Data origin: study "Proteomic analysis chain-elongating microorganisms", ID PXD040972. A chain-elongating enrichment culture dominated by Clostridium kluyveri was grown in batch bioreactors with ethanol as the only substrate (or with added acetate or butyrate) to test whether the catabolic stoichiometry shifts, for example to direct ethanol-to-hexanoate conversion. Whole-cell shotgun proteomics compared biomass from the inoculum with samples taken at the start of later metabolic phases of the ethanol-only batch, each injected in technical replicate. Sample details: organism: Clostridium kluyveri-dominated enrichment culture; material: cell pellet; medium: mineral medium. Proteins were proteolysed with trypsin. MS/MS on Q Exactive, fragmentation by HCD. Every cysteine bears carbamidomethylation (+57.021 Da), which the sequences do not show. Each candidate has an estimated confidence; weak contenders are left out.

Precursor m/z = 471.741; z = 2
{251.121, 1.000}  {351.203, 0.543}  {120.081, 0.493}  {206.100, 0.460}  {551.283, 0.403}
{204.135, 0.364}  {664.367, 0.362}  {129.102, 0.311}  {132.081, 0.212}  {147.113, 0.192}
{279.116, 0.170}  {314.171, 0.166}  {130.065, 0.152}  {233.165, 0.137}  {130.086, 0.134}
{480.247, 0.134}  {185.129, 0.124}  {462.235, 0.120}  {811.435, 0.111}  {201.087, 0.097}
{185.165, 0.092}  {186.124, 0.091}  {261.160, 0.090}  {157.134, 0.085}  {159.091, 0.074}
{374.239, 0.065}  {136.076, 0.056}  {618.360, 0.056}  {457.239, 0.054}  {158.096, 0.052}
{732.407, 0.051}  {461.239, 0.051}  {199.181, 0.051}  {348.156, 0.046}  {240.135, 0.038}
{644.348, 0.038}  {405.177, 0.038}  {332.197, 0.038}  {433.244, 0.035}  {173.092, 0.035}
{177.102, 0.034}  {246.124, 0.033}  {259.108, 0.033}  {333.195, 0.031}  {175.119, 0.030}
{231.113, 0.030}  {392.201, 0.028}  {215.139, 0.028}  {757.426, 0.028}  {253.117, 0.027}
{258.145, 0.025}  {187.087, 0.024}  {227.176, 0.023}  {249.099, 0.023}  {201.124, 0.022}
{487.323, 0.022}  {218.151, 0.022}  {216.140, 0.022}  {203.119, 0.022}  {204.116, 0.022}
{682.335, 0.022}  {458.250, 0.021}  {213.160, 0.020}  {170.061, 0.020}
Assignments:
* 147.113 = y1 +K
* 204.135 = y2 +G
* 351.203 = y3 +F
* 480.247 = y4 +E
* 551.283 = y5 +A
* 664.367 = y6 +I
* 811.435 = y7 +F
* 279.116 = b2 +MF
* 392.201 = b3 +I
* 129.102 = y1-H2O
* 130.086 = y1-NH3
* 186.124 = y2-H2O
* 333.195 = y3-H2O
* 462.235 = y4-H2O
* 251.121 = a2
* 157.134 = IA-CO internal
* 173.092 = AE-CO internal
* 185.129 = IA internal
* 201.087 = AE internal
* 233.165 = FI-CO internal
* 261.160 = FI internal
* 314.171 = IAE internal
* 332.197 = FIA internal
* 348.156 = AEF internal
* 405.177 = AEFG internal
* 461.239 = FIAE internal
* 120.081 = immonium F
Leading candidate: MFIAEFGK
How sure: near certain
Alternatives: none
Modified residues: none; Explained intensity: 73%; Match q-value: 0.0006; Stretches of unproven order: none